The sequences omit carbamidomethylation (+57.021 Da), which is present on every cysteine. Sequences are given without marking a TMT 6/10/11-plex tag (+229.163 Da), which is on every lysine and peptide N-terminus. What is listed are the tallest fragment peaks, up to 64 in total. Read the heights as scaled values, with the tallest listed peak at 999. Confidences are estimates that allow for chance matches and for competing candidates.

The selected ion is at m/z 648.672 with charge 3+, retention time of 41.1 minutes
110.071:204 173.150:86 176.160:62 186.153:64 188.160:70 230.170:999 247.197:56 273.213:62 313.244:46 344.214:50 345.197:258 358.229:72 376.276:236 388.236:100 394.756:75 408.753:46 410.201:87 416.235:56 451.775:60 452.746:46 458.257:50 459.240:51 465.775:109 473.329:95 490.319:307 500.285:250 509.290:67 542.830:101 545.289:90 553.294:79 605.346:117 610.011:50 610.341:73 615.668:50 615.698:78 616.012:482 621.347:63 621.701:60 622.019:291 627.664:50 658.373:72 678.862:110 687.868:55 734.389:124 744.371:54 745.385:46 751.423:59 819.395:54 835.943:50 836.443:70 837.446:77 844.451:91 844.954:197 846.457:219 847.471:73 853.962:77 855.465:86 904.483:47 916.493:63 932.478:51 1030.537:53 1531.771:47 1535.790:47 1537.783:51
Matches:
1) DNKNS(+79.97)IEDNK (prob. 99%)
Modifications: phosphorylation on S5; Formula: C70[13C]12H138N18[15N]3O30P; Calculated mass: 1942.9970 Da; Cleavages seen: 9 of 9; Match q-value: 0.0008; Source protein: AP2 domain transcription factor AP2-O5, putative (PF3D7_1449500, Q8IKY0); Taxon: Plasmodium falciparum; Order taken from the database: none
Peak annotations: [(230.170, "cleaved tag"), (345.197, "b1"), (376.276, "y1"), (408.753, "b3^2"), (459.240, "b2"), (465.775, "b4^2"), (490.319, "y2"), (500.285, "b5-H3PO4^2"), (605.346, "y3"), (616.012, "prec-H3PO4^3"), (621.347, "b7-H3PO4^2"), (678.862, "b8-H3PO4^2"), (734.389, "y4"), (751.423, "y9-H3PO4^2"), (847.471, "y5"), (916.493, "y6-H3PO4"), (1030.537, "y7-H3PO4")]

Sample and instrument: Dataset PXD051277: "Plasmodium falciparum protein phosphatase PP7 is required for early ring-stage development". The sample was taken from Plasmodium falciparum 3D7. The sample: strain: 3D7 DiCre PP7-HA:loxP; material: schizonts (saponin-lysed parasite pellet); medium: RPMI 1640 with Albumax II in human erythrocytes; extract: SMOAC phosphopeptide enrichment, basic reversed-phase fractionation; tmt channels: vehicle (DMSO) vs rapamycin-induced PP7 disruption, 5 each; fraction: fraction 4. The proteins underwent trypsin digestion. The instrument in this experiment was Orbitrap Eclipse; ions were fragmented by HCD.